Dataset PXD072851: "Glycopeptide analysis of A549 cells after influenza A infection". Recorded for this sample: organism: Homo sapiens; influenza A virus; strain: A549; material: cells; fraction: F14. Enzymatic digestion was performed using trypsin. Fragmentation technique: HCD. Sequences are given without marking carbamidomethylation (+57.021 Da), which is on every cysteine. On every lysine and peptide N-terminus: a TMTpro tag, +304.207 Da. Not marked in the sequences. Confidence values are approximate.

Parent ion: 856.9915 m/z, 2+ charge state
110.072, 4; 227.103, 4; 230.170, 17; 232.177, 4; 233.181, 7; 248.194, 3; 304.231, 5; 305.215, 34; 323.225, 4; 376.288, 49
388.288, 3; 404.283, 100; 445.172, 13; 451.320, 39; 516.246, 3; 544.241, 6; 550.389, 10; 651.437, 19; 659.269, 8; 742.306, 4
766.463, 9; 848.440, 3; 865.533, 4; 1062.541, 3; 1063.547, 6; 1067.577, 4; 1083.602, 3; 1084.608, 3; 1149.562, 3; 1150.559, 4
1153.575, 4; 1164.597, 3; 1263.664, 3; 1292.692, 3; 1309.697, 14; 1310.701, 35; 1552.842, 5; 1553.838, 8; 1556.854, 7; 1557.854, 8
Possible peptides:
* VPEW[Dioxidation]VDTVK (confidence 0.90)
Formula: C66[13C]14H127N13[15N]4O23; Monoisotopic mass: 1711.9642 Da; Matched intensity: 69%; Protein match: Small ribosomal subunit protein eS19 (RPS19, P39019); Organism: Homo sapiens
Fragment matches: internal PE 227.103 | whole tag 305.215 | a1+ 376.288 | b1+ 404.283 | internal PEW[Dioxidation] 445.172 | y1+ 451.320 | internal PEW[Dioxidation]V 544.241 | y2+ 550.389 | y3+ 651.437 | internal PEW[Dioxidation]VD 659.269 | y4+ 766.463 | b4+ 848.440 | y5+ 865.533 | b6+ 1062.541 | y6+ 1083.602 | y6+ M+1 1084.608 | y8+ 1309.697